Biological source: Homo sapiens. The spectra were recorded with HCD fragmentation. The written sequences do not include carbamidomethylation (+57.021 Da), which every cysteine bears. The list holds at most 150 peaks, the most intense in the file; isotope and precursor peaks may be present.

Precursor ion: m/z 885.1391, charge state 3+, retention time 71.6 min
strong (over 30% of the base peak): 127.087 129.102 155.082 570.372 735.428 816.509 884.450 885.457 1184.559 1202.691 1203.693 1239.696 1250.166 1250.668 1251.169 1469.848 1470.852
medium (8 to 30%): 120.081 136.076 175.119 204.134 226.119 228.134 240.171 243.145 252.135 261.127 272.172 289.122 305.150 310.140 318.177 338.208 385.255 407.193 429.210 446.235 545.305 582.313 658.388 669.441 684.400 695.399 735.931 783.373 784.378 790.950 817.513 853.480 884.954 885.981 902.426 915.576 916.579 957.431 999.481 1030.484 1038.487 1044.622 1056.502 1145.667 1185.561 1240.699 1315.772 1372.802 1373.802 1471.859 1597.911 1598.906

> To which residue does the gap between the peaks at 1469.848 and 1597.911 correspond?
Gap: 128.063 | Match: glutamine (Q) | Residue mass: 128.059

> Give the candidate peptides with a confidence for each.
GPPPDSVYSGVQPGIGTEVFVGKIPR - 99%

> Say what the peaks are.
120.081 Imm-F; 127.087 a2; 136.076 Imm-Y; 155.082 b2; 175.119 y1; 226.119 QP internal; 228.134 VQ internal; 252.135 b3; 272.172 y2; 310.140 PPD internal; 385.255 y3; 407.193 PPPD internal; 570.372 y5; 658.388 y12++; 669.441 y6; 735.428 y14++; 735.931 y14++ iso1; 790.950 y15-NH3++; 816.509 y7; 817.513 y7 iso1; 915.576 y8; 916.579 y8 iso1; 957.431 b10; 1038.487 b11-H2O; 1044.622 y9; 1056.502 b11; 1145.667 y10; 1184.559 b12; 1185.561 b12 iso1; 1202.691 y11; 1203.693 y11 iso1; 1250.166 y24++; 1250.668 y24++ iso1; 1251.169 y24++ iso2; 1315.772 y12; 1372.802 y13; 1373.802 y13 iso1; 1469.848 y14; 1470.852 y14 iso1; 1471.859 y14 iso2; 1597.911 y15; 1598.906 y15 iso1

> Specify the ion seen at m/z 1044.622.
At m/z 1044.622 the ion is y9, which denotes the last 9 residues (EVFVGKIPR), charge 1+.

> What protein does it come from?
Heterogeneous nuclear ribonucleoprotein R (HNRNPR, O43390), residues 149 to 174.

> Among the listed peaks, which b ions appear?
b2, b3, b10, b11 and b12.